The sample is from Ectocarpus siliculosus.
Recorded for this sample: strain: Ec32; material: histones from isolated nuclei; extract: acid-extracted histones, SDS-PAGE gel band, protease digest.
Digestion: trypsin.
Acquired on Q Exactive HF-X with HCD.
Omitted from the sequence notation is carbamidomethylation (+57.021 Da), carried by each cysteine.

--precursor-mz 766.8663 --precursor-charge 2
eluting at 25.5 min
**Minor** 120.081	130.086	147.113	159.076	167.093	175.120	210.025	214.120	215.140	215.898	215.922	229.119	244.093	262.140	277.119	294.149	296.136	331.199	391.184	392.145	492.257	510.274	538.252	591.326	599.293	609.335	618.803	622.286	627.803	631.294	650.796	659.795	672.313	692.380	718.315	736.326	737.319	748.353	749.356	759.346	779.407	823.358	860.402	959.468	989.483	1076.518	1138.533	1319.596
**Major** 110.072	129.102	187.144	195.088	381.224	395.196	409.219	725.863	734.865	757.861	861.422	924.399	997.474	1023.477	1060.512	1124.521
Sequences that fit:
  TIGHTVTSPEDTM(+15.99)K - very strong
Modified residues: oxidation on M13; Share of listed intensity explained: 59%; Protein match: Phosphomannomutase (Esi_0315_0030, D7FWW3); Taxon: Ectocarpus siliculosus; Order taken from the database: T1-I2, P9-D11
Explained peaks:
734.87 precursor-CH4SO++
187.14 a2
1124.52 y10
129.10 y1-H2O
409.22 b4
757.86 precursor-H2O++
924.40 y8
381.22 a4
395.20 y3
110.07 immonium H
1060.51 y10-CH4SO
1023.48 y9
650.80 y12-H2O++
659.80 y12++
736.33 y6
510.27 b5
823.36 y7
147.11 y1
591.33 b6-H2O
627.80 y12-CH4SO++
959.47 y9-CH4SO
860.40 y8-CH4SO
296.14 int(GHT)
622.29 y11-H2O++
609.34 b6
599.29 y11-CH4SO++
779.41 b8-H2O
130.09 y1-NH3
294.15 y2
718.32 y6-H2O
331.20 y3-CH4SO
1138.53 b11
631.29 y11++
492.26 b5-H2O
215.14 b2
277.12 y2-NH3
692.38 b7-H2O